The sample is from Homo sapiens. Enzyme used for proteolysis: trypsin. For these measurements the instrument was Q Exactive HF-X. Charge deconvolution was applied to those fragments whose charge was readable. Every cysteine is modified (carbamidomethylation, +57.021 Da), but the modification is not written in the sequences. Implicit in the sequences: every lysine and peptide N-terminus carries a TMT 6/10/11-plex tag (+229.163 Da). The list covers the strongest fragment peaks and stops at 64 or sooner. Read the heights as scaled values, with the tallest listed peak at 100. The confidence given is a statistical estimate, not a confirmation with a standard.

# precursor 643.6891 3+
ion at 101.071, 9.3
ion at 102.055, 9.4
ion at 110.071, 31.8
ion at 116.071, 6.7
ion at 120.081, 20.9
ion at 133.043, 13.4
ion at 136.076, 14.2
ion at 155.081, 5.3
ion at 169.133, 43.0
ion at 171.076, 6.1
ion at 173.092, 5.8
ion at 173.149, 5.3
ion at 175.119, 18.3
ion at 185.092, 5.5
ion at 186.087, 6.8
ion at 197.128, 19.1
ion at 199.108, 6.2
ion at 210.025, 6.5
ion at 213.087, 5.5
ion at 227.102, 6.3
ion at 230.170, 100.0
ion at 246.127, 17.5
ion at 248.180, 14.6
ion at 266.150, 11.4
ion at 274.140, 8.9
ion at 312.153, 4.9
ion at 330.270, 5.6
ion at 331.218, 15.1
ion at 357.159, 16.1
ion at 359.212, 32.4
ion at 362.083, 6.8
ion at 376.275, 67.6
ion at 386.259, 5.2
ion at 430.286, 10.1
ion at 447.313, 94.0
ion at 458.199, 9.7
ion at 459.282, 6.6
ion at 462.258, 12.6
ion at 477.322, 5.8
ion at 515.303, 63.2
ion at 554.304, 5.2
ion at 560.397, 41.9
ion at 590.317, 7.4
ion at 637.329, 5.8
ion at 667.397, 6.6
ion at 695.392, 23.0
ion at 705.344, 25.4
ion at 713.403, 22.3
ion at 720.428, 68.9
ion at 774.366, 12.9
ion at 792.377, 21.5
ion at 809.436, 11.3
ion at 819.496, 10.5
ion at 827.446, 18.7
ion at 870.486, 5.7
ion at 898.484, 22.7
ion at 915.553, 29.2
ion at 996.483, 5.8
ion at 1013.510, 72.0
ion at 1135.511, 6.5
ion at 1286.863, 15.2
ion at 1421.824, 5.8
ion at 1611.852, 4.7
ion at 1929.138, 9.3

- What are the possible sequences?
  {"EVGPTNADPVCLAK": "firm, 99%"}

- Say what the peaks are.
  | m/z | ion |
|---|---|
| 376.28 | y1 +K |
| 447.31 | y2 +A |
| 560.40 | y3 +L |
| 720.43 | y4 +C |
| 819.50 | y5 +V |
| 359.21 | b1 +E |
| 515.30 | b3 +VG |
| 713.40 | b5 +PT |
| 827.45 | b6 +N |
| 898.48 | b7 +A |
| 1013.51 | b8 +D |
| 695.39 | b5-H2O |
| 809.44 | b6-H2O |
| 996.48 | b8-NH3 |
| 331.22 | a1 |
| 430.29 | a2 |
| 870.49 | a7 |
| 155.08 | GP internal |
| 169.13 | PV-CO internal |
| 185.09 | DP-CO internal |
| 186.09 | NA internal |
| 197.13 | PV internal |
| 199.11 | PT internal |
| 213.09 | DP internal |
| 312.15 | DPV internal |
| 357.16 | PVC internal |
| 102.06 | imm E |
| 133.04 | imm C(cam) |
| 230.17 | cleaved tag |

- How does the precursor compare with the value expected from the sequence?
  Compared with the calculated m/z (643.6887), the error amounts to +0.6 ppm.

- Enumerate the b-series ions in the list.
  b1, b3, b5, b6, b7 and b8.